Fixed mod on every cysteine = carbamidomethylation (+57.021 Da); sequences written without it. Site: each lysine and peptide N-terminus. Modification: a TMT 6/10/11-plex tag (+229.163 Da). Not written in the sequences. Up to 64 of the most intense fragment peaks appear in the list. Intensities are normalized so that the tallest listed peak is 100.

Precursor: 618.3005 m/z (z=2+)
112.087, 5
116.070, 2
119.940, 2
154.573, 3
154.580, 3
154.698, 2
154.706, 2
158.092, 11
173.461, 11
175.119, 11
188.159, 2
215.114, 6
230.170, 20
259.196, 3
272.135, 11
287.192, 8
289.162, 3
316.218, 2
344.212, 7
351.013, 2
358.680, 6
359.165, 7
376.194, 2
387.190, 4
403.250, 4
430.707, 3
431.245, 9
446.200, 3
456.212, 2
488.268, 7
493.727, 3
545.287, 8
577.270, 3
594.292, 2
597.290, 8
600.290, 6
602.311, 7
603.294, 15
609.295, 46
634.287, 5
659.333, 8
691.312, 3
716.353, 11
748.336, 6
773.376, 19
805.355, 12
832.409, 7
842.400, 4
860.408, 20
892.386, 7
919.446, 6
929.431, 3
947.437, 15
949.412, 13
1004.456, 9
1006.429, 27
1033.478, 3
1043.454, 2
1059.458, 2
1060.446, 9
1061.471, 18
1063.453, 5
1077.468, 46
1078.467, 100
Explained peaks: 175.119: y1, 289.162: y3, 376.194: y4, 577.270: y7, 634.287: y8, 691.312: y9, 748.336: y10, 805.355: y11, 892.386: y12, 949.412: y13, 287.192: b1, 344.212: b2, 431.245: b3, 488.268: b4, 545.287: b5, 602.311: b6, 659.333: b7, 716.353: b8, 773.376: b9, 860.408: b10, 947.437: b11, 1004.456: b12, 1061.471: b13, 158.092: y1-NH3, 215.114: y2-NH3, 272.135: y3-NH3, 359.165: y4-NH3, 446.200: y5-NH3, 842.400: b10-H2O, 929.431: b11-H2O, 259.196: a1, 316.218: a2, 403.250: a3, 832.409: a10, 919.446: a11, 609.295: precursor-H2O^2, 112.087: imm. R-NH3, 230.170: intact tag
Best candidate: GGSGGGGGGSSGGR
Certainty: confident
Monoisotopic mass: 1234.5853 Da
Precursor error: +0.9 ppm
Cleavages seen: 13 of 13
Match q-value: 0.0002
Protein match: Keratin, type II cytoskeletal 1 (KRT1, P04264)
Residues: 589-602
Organism: Homo sapiens
Order not shown by the fragments: none

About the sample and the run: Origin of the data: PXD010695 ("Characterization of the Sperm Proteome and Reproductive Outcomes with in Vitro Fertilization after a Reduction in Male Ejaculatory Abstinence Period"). The material is from Homo sapiens. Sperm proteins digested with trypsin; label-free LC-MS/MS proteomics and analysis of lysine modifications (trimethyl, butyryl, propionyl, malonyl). Recorded for this sample: material: sperm from semen; clinical group: normal. Protein digestion was performed with trypsin. Spectra from Orbitrap Fusion, fragmentation method HCD.